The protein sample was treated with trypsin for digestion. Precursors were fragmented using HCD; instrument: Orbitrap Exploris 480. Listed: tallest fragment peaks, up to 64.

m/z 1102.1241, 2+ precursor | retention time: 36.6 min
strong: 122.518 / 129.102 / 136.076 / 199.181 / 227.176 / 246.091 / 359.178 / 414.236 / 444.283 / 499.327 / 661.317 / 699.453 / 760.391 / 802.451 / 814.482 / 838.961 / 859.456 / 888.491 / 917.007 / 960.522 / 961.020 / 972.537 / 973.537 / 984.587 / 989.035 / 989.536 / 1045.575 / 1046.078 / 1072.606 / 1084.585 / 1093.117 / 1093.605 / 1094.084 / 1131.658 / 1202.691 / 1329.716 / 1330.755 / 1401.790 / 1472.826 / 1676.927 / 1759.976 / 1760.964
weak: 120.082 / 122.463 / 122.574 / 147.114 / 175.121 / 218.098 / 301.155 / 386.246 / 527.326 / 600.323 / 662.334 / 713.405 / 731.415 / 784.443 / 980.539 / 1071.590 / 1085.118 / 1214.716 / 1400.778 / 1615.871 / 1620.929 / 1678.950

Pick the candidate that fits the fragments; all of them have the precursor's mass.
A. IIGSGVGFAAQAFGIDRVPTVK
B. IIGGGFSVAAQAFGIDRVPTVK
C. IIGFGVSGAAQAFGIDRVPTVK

The peptide is IIGSGVGFAAQAFGIDRVPTVK (A). Matched ions (b and y): 22 for A, 17 for B and 17 for C.

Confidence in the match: 99%
Assignments: 989.536 y_20^2 13C; 444.283 y_4; 989.035 y_20^2; 1401.790 y_13; 1202.691 y_11; 1093.605 p-17^2; 984.587 y_9; 1472.826 y_14; 1330.755 y_12; 699.453 y_6; 1131.658 y_10; 1676.927 y_16; 1046.078 y_21^2 13C; 961.020 y_19^2 13C; 129.102 y_1-18; 838.961 y_16^2; 199.181 a_2; 814.482 y_7; 1093.117 p-18^2; 917.007 y_18^2; 227.176 b_2; 499.327 a_6; 960.522 y_19^2; 1045.575 y_21^2; 802.451 b_9; 1759.976 b_18; 888.491 y_17^2; 527.326 b_6; 147.114 y_1; 120.082 imm. F; 713.405 b_8-18; 731.415 b_8; 784.443 b_9-18